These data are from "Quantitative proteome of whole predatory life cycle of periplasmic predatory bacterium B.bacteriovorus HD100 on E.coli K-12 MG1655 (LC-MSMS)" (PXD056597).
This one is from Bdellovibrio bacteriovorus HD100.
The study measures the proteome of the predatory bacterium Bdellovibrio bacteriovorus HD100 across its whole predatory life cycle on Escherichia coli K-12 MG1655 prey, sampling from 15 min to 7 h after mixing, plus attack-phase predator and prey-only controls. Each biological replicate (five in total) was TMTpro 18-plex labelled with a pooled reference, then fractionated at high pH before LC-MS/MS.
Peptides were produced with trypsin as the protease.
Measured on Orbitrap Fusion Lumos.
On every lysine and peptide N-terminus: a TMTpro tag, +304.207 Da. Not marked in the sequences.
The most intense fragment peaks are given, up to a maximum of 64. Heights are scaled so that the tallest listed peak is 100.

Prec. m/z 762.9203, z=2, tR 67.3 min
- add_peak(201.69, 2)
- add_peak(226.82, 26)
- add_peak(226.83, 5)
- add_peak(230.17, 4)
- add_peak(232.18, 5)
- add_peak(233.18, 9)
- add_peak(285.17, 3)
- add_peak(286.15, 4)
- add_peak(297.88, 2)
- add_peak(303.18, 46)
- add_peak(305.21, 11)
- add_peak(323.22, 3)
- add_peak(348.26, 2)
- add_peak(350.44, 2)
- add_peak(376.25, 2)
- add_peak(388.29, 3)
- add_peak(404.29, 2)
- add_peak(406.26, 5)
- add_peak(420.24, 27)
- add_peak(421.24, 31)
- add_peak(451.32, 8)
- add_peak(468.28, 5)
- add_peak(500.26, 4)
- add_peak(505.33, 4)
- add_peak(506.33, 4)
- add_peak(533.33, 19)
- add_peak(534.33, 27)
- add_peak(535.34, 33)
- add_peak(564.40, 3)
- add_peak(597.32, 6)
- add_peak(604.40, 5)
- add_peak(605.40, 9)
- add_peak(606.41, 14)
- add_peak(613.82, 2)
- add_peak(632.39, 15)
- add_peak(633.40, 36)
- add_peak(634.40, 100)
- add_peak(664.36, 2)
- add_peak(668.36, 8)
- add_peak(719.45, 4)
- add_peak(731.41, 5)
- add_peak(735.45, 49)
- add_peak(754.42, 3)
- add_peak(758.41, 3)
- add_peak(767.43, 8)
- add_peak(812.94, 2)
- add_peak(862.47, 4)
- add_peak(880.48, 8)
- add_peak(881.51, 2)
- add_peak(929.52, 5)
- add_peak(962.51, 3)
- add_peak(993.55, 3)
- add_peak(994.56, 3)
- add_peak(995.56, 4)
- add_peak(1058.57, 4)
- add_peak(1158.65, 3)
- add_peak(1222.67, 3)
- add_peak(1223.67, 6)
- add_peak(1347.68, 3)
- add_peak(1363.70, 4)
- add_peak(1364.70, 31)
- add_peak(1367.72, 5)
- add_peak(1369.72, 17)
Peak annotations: 285.17 (y2-H2O) | 286.15 (y2-NH3) | 303.18 (y2) | 305.21 (intact tag) | 420.24 (y7-H2O 2+) | 468.28 (b1) | 597.32 (b2) | 668.36 (b3) | 754.42 (precursor-NH3 2+) | 758.41 (y6) | 767.43 (b4) | 994.56 (b6) | 1222.67 (b8)
Peptide candidates:
* YEAVLNLDQR	99%
Modifications: only the fixed ones
Formula: C61[13C]7H110N16[15N]2O21
Calculated monoisotopic mass: 1523.8268 Da
Explained intensity: 19%
Protein: Pilus assembly protein (Bd0115, Q6MRG9)
Organism: Bdellovibrio bacteriovorus